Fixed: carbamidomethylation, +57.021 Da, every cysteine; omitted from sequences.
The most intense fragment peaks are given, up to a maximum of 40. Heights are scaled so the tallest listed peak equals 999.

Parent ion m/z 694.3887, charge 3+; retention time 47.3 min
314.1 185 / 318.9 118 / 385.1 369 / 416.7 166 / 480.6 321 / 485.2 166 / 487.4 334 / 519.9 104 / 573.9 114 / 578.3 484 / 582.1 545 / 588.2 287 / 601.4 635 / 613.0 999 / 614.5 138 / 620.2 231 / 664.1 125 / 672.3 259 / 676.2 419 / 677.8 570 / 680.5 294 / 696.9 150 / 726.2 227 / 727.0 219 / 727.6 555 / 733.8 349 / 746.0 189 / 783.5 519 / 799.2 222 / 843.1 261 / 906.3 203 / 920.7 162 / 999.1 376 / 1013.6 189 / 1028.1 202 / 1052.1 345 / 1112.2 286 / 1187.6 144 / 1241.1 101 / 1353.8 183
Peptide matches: {"LAEEILGDAEAIELVPVTAK": "90%"}
Matched intensity: 26%
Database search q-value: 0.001
Protein: Amino acid ABC transporter substrate-binding protein (PAAT family) (C8U37_11425, A0A2T5IHG3)
Neutral mass: 2080.144 Da
Stretches of unproven order: L1-E3, E4-G7, D8-A11, L14-V15, P16-V17, T18-K20
Fragment assignments: 314.1 = b3 | 318.9 = y3 | 485.2 = y9++ | 613.0 = b12++ | 677.8 = b13++ | 726.2 = b7 | 783.5 = b15++ | 1112.2 = b11

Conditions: The sample originates from Trichococcus patagoniensis. Recorded for this sample: strain: DSM 18806T; material: cells; treatment: growth at 30 °C; extract: French press lysate, in-gel tryptic digest; fraction: gel slice c. Digestion protease: trypsin. How were the spectra acquired? On LTQ Orbitrap, using CID. Fragment m/z values are accurate only to about 0.5.